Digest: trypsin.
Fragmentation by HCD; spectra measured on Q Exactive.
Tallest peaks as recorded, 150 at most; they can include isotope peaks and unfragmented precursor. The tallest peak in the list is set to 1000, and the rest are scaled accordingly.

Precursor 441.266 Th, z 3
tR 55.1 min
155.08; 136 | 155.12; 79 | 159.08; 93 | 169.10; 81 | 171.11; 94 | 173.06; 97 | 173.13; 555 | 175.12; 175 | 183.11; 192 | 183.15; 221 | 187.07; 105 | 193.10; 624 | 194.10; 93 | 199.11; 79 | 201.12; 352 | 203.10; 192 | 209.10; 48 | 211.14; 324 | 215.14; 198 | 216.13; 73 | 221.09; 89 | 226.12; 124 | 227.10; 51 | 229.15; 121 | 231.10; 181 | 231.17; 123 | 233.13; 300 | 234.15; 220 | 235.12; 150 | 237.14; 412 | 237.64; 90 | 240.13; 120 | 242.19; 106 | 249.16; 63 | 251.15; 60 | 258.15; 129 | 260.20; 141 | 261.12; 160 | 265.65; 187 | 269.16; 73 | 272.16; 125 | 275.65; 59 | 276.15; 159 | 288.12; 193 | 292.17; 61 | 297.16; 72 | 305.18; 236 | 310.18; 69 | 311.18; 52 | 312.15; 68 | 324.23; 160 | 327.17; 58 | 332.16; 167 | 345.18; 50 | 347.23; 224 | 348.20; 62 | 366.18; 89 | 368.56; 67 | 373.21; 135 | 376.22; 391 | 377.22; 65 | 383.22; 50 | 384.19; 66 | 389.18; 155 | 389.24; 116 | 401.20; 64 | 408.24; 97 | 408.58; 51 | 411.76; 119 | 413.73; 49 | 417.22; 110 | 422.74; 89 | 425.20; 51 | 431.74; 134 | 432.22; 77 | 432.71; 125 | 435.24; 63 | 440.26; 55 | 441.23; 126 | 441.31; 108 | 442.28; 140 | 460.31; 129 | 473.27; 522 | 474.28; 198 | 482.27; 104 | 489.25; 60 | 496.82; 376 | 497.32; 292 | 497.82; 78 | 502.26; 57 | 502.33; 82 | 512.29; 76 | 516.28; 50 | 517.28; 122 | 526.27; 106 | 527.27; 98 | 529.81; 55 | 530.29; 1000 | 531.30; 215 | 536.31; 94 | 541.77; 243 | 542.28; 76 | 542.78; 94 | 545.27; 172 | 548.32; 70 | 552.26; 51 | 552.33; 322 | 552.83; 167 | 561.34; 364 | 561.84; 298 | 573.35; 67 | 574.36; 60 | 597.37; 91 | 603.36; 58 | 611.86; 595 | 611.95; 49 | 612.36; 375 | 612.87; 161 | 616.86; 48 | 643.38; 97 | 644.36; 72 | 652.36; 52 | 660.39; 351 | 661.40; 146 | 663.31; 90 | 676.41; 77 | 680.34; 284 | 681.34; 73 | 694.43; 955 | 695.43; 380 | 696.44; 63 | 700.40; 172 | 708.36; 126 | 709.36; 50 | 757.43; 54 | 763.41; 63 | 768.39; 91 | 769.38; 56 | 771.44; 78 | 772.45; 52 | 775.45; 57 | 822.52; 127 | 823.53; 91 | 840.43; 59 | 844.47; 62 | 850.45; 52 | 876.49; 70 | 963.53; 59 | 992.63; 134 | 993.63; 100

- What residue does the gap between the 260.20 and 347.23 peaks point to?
  Measured gap 87.03 versus residue mass 87.03: a match to serine (S).

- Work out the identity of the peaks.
  694.43: y6, 611.86: y11²⁺, 173.13: a2, 695.43: y6 iso1, 496.82: y9²⁺, 612.36: y11²⁺ iso1, 561.34: y10²⁺, 201.12: b2, 552.33: y10-H2O²⁺, 561.84: y10²⁺ iso1, 497.32: y9²⁺ iso1, 347.23: y3, 288.12: int. TEG, 183.11: b2-H2O, 552.83: y10-H2O²⁺ iso1, 612.87: y11²⁺ iso2, 661.40: prec²⁺, 260.20: y2, 431.74: b8²⁺, 992.63: y9, 460.31: y4, 822.52: y7, 411.76: y7²⁺, 242.19: y2-H2O, 482.27: b5-H2O, 993.63: y9 iso1, 408.24: y11³⁺, 597.37: y5, 823.53: y7 iso1, 422.74: b8-H2O²⁺, 497.82: y9²⁺ iso2, 676.41: y6-H2O, 548.32: int. PHISI, 312.15: b3-H2O, 401.20: int. TEGL, 696.44: y6 iso2, 435.24: int. PHIS, 348.20: int. PHI, 844.47: b8-H2O, 408.58: y11³⁺ iso1

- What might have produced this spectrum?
  VTEGLKPHISIK
Assignment confidence: 99%
Next best: none